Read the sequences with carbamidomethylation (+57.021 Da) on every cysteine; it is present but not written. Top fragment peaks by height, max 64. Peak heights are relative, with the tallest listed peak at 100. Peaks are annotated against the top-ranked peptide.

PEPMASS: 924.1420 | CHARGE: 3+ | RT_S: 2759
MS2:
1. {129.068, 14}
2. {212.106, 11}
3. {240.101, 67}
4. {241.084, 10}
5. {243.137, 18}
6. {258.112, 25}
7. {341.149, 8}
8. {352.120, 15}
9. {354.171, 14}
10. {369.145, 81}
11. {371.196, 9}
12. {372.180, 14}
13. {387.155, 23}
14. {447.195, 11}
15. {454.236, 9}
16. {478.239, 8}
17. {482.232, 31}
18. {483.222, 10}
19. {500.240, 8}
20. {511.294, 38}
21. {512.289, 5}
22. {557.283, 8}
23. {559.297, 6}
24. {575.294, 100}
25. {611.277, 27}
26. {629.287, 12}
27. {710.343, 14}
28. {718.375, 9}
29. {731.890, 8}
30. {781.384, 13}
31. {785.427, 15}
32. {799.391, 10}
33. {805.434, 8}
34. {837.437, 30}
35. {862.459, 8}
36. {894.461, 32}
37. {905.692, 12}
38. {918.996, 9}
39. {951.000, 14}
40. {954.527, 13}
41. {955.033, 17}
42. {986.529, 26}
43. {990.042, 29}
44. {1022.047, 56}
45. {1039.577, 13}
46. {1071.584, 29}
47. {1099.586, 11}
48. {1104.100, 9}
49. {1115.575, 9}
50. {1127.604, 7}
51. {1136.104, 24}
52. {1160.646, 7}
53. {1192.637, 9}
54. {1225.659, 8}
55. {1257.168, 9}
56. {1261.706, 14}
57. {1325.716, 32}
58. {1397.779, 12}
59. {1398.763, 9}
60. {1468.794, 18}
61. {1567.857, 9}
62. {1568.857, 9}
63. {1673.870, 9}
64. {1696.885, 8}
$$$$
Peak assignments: 575.29 -> y5 | 369.15 -> b3-H2O | 240.10 -> b2-H2O | 1022.05 -> y19²⁺ | 511.29 -> y5-CH4SO | 1325.72 -> y12 | 894.46 -> y16²⁺ | 482.23 -> b4-H2O | 837.44 -> y15²⁺ | 1071.58 -> y20²⁺ | 990.04 -> y19-CH4SO²⁺ | 611.28 -> b5-H2O | 986.53 -> y18²⁺ | 258.11 -> b2 | 1136.10 -> y21²⁺ | 387.16 -> b3 | 243.14 -> EL internal | 955.03 -> y18-CH4SO²⁺+i | 785.43 -> y7 | 951.00 -> y17²⁺ | 1261.71 -> y12-CH4SO | 372.18 -> ELE internal | 710.34 -> b6-H2O | 354.17 -> ELE-H2O internal | 954.53 -> y18-CH4SO²⁺ | 781.38 -> b7-H2O | 1039.58 -> y20-CH4SO²⁺ | 629.29 -> b5 | 212.11 -> NP internal | 241.08 -> b2-NH3 | 483.22 -> b4-NH3 | 799.39 -> b7 | 371.20 -> QEL internal | 1257.17 -> y23²⁺ | 1673.87 -> y15 | 1104.10 -> y21-CH4SO²⁺ | 1115.58 -> y10 | 1192.64 -> y22²⁺ | 557.28 -> y5-H2O | 862.46 -> y16-CH4SO²⁺ | 500.24 -> b4 | 805.43 -> y15-CH4SO²⁺ | 731.89 -> y13²⁺ | 478.24 -> y4 | 1127.60 -> y21-NH3²⁺ | 1160.65 -> y22-CH4SO²⁺
Candidates, best first:
#1 EQELEVAAINPNHPLAQMPLPPSM[+15.9949]K, 0.99
PTMs: oxidation on M24; Theoretical neutral mass: 2769.3830 Da; Mass error: +7.6 ppm; Share of listed intensity explained: 84%; Bonds covered: 15 of 24; Source protein: Regulatory-associated protein of mTOR (RPTOR, Q8N122); Protein's organism: Homo sapiens; Neutral mass: 2769.404 Da

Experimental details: The sample under study is from Homo sapiens. Proteolysis was carried out with trypsin. How were the ions fragmented? By HCD.